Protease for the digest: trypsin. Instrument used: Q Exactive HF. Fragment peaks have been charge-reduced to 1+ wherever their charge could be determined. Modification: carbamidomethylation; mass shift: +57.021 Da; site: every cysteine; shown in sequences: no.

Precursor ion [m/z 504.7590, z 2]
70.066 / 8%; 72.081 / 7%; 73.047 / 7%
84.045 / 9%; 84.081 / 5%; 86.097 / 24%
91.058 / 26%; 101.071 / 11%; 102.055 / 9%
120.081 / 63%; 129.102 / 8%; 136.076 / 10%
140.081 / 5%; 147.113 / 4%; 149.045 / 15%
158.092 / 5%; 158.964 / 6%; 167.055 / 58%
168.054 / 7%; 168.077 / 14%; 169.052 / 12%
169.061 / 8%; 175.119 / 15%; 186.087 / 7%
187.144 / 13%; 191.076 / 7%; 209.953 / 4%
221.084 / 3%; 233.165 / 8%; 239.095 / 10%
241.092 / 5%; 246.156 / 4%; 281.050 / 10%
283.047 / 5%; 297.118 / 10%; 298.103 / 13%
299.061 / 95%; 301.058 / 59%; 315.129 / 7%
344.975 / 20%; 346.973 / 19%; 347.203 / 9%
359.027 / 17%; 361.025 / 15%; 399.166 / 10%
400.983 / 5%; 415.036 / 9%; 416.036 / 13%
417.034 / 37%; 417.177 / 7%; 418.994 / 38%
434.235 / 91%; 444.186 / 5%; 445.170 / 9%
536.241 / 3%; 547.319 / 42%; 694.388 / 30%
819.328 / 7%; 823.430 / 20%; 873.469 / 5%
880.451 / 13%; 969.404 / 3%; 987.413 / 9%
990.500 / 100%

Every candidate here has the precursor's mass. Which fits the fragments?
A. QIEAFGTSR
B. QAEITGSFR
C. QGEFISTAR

Answer: C

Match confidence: very high, 99%
Matched peaks:
immonium E-H2O	84.045
immonium L/I	86.097
a(1)	101.071
immonium E	102.055
immonium F	120.081
a(2)	158.092
b(2)-H2O	168.077
b(2)-NH3	169.061
y(1)	175.119
b(2)	186.087
y(2)	246.156
b(3)-H2O	297.118
b(3)-NH3	298.103
b(3)	315.129
y(3)	347.203
y(4)	434.235
b(4)-H2O	444.186
b(4)-NH3	445.170
y(5)	547.319
y(6)	694.388
y(7)	823.430
y(8)	880.451